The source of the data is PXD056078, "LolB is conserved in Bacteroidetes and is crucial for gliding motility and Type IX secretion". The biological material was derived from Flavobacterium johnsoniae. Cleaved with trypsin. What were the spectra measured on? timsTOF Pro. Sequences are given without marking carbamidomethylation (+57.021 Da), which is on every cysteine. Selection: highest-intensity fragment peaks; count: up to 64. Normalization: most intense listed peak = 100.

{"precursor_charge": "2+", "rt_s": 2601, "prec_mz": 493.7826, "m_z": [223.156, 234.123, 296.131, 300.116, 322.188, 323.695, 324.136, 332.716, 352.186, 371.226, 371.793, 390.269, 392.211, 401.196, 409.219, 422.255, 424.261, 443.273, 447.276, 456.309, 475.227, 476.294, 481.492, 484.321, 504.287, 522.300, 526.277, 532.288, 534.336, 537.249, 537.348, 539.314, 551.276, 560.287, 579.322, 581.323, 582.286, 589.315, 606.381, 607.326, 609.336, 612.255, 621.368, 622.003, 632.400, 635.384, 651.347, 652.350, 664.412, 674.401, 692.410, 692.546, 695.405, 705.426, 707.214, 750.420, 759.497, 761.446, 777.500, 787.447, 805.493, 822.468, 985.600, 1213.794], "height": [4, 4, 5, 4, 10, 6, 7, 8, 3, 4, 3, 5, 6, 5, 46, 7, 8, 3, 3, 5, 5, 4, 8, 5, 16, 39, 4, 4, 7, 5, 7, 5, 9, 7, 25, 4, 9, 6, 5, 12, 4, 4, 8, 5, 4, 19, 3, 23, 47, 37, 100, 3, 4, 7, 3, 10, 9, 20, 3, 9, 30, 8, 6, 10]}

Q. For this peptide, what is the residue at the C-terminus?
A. Y, tyrosine.

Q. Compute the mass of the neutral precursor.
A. M = (m/z − 1.00728) × 2 = 985.551 Da.

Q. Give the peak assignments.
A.
223.156	a2
322.188	b3
352.186	y3
371.226	int(SILG)
409.219	b4
504.287	b5-H2O
522.300	b5
635.384	b6
664.412	a7
674.401	b7-H2O
692.410	b7
777.500	a8
805.493	b8

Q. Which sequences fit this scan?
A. IHASILGLY, 0.90

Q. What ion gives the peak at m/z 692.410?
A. Identity of m/z 692.410: b7 - the first 7 residues (IHASILG), charge 1+.

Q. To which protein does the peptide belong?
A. Quinol:cytochrome c oxidoreductase iron-sulfur protein (SAMN05444388_101280, A0A1M5G6W1), residues 136 to 144; it is shared, with other genes numbering 1.

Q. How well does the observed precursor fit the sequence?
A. Theoretical m/z 493.7871; mass error -9.1 ppm.

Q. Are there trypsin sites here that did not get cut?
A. No site was missed.